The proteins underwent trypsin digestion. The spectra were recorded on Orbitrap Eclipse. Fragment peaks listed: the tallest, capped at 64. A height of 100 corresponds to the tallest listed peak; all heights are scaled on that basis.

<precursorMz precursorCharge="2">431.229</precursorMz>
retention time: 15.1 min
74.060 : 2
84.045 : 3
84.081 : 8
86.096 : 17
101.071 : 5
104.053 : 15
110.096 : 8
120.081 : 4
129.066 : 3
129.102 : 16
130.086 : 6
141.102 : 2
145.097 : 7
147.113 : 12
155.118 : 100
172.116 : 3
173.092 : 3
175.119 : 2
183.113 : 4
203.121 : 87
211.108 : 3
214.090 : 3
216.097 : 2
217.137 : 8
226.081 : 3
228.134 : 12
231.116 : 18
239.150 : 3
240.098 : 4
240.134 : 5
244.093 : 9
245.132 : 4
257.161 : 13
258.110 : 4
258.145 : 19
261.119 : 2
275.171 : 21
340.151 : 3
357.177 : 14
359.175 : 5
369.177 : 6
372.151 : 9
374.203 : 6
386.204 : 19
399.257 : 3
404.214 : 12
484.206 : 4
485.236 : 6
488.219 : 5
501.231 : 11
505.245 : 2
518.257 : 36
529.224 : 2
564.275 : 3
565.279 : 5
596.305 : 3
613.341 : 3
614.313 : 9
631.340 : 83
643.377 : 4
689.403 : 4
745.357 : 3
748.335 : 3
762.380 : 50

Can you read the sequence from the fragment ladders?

The precursor is at m/z 431.229, its charge is 2+, and its neutral mass is 860.443 Da.

y ladder as read from the C-terminus, with water plus a proton (19.018) as the base:
y1 147.113: +128.095 = K
y2 275.171: +128.058 = Q
y3 404.214: +129.043 = E
y4 518.257: +114.043 = N
y5 631.340: +113.083 = L/I
y6 762.380: +131.040 = M
Subtract the last y ion from the whole peptide (MH+): 99.07 = V

The peptide that matches is VMLNEQK, with a calculated mass of 860.443 Da. The steps do not tell L from I, so the letters chosen there are not shown by the ladders.

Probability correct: 99%
Assignments: 84.045 E-H2O immonium | 84.081 K-NH3 immonium | 86.096 L/I immonium | 101.071 Q immonium | 104.053 M immonium | 129.102 y1-H2O | 130.086 y1-NH3 | 147.113 y1 | 203.121 a2 | 216.097 NE-CO internal | 217.137 ML-CO internal | 226.081 NE-H2O internal | 228.134 LN internal | 231.116 b2 | 240.098 EQ-H2O internal | 244.093 NE internal | 245.132 ML internal | 257.161 y2-H2O | 258.110 EQ internal | 258.145 y2-NH3 | 275.171 y2 | 357.177 LNE internal | 359.175 MLN internal | 372.151 NEQ internal | 386.204 y3-H2O | 404.214 y3 | 485.236 LNEQ internal | 488.219 MLNE internal | 501.231 y4-NH3 | 518.257 y4 | 614.313 y5-NH3 | 631.340 y5 | 745.357 y6-NH3 | 762.380 y6